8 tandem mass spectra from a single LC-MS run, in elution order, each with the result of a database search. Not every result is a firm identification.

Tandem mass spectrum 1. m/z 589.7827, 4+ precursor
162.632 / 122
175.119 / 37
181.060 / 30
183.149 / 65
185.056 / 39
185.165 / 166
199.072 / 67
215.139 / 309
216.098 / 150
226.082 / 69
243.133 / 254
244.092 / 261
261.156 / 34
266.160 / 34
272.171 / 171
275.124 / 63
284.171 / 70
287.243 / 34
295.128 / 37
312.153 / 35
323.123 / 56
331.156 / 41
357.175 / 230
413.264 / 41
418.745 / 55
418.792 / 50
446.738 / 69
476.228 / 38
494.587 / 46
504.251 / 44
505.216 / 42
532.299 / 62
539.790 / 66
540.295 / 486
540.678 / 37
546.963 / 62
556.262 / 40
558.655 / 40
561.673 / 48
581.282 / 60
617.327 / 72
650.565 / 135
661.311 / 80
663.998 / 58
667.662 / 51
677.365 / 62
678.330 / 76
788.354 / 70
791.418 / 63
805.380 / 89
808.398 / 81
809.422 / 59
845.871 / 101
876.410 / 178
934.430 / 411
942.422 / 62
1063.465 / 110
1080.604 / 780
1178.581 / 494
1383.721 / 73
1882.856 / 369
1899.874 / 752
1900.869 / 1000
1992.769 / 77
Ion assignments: 284.171 is y2+, 678.330 is y5+, 791.418 is y6+, 446.738 is y7++, 504.251 is y8++, 788.354 is y13++, 845.871 is y14++, 1900.869 is y16+, 244.092 is b2+, 357.175 is b3+, 266.160 is y2-H2O+, 661.311 is y5-NH3+, 331.156 is y5-NH3++, 1882.856 is y16-H2O+, 942.422 is y16-NH3++, 226.082 is b2-H2O+, 216.098 is a2+
Best hit: NEIVPIDHTQDSDTLQEHHK
Confidence: 99%
Calculated monoisotopic mass: 2355.1091 Da | Intensity explained: 31% | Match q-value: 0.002

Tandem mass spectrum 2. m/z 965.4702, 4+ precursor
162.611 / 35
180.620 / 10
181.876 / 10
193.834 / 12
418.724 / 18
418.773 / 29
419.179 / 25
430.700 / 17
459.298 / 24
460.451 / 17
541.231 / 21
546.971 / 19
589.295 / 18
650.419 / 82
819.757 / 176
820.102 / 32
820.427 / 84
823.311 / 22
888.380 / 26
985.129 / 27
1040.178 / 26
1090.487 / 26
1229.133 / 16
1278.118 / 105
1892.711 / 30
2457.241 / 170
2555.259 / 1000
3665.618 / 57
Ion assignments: none made
Best hit: no reliable match

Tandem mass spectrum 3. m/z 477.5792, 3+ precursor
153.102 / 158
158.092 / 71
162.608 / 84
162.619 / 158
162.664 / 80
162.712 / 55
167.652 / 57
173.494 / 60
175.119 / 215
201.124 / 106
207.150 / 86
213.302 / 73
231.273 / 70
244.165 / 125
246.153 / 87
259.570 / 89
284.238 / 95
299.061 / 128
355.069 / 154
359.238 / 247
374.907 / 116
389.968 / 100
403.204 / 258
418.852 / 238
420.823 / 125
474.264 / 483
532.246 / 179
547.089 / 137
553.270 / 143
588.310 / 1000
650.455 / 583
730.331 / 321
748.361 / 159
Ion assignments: 175.119 is y1+, 246.153 is y2+, 359.238 is y3+, 474.264 is y4+, 588.310 is y5+, 730.331 is b7+, 158.092 is y1-NH3+, 201.124 is int SL
Best hit: NKDGSLDLNDLAR
Confidence: 98%
Calculated monoisotopic mass: 1429.7161 Da | Intensity explained: 42% | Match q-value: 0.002

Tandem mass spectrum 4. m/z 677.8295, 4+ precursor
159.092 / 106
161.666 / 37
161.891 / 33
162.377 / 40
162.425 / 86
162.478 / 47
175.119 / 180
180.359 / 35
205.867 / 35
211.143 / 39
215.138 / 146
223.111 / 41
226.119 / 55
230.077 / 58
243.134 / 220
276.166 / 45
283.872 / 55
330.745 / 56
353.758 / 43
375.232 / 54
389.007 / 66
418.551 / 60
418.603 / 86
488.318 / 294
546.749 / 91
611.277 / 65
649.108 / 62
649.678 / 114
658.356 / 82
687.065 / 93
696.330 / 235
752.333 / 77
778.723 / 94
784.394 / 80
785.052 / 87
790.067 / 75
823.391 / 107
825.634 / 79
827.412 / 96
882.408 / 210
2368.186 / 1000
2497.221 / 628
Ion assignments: none made
Best hit: unidentified

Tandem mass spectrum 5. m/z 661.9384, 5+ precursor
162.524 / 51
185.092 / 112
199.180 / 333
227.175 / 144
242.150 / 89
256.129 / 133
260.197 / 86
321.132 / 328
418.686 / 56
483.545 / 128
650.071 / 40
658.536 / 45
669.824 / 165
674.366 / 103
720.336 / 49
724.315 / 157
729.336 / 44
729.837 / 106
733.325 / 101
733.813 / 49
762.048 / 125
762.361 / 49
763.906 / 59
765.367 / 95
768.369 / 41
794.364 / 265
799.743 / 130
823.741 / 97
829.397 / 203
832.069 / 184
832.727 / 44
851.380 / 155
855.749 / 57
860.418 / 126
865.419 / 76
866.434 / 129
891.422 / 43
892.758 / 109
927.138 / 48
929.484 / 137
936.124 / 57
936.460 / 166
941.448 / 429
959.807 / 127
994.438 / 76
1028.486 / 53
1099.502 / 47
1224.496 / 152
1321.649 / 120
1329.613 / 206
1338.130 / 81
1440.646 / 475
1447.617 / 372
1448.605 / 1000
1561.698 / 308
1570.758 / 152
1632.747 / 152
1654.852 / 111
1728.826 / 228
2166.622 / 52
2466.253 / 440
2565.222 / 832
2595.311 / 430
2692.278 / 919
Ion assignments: none made
Best hit: unknown

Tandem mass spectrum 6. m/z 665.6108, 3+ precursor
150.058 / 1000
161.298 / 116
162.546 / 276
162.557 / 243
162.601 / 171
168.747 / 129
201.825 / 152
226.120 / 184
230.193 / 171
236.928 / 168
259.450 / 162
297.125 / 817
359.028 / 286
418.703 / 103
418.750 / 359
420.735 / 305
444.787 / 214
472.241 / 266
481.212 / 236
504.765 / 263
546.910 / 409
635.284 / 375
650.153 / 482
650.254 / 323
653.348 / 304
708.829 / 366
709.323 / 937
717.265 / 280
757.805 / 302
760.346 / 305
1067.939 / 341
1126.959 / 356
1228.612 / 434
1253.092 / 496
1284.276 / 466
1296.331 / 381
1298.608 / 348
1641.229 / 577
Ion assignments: none made
Best hit: no confident match

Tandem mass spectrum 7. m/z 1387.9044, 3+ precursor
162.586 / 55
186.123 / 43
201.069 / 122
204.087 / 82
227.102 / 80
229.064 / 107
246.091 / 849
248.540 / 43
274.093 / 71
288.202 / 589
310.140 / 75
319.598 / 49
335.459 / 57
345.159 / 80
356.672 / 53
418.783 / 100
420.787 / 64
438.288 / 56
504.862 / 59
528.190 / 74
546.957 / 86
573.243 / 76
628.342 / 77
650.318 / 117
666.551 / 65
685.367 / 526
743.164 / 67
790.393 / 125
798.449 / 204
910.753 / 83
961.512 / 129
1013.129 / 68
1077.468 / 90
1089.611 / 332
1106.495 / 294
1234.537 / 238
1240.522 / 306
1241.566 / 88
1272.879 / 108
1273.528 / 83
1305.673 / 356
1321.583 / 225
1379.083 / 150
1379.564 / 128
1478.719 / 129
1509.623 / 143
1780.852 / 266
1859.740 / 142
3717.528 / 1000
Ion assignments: none made
Best hit: none found

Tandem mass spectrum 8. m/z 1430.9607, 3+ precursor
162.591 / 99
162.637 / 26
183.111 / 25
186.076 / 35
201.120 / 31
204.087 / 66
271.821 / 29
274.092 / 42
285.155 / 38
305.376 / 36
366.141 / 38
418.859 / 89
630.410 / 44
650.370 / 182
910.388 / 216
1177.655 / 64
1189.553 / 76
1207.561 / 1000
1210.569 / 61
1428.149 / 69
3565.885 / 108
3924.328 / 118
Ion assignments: none made
Best hit: unassigned

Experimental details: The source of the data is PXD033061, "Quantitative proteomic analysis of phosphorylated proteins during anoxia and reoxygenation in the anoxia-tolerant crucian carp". organism=Carassius carassius. Conditions of this sample: material: brain; extract: phosphopeptides (TiO2 enrichment). Proteolytic enzyme: trypsin. Instrument used: Q Exactive.